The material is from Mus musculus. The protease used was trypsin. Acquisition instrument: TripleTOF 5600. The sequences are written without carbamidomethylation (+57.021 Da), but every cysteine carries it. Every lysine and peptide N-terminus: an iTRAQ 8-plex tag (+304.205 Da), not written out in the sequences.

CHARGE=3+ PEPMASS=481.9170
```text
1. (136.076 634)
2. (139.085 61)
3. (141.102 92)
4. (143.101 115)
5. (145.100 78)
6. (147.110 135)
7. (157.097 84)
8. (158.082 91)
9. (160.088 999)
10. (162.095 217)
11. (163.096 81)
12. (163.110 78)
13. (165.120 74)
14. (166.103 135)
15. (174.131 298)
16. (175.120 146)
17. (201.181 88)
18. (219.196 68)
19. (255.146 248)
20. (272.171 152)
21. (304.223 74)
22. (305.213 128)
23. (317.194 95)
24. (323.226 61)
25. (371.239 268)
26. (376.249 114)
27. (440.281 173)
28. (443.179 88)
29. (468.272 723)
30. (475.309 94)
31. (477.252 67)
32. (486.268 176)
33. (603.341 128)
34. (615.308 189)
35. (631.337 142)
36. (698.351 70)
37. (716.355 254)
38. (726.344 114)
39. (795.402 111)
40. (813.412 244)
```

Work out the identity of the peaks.
175.120 is y1 +R | 272.171 is y2 +P | 371.239 is y3 +V | 486.268 is y4 +D | 615.308 is y5 +E | 716.355 is y6 +T | 813.412 is y7 +P | 468.272 is b1 +Y | 631.337 is b2 +Y | 255.146 is y2-NH3 | 698.351 is y6-H2O | 795.402 is y7-H2O | 440.281 is a1 | 603.341 is a2 | 443.179 is PTED internal | 136.076 is Y immonium | 305.213 is whole tag

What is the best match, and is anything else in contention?
1. YYPTEDVPR (confidence 99%)

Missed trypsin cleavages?
No missed sites.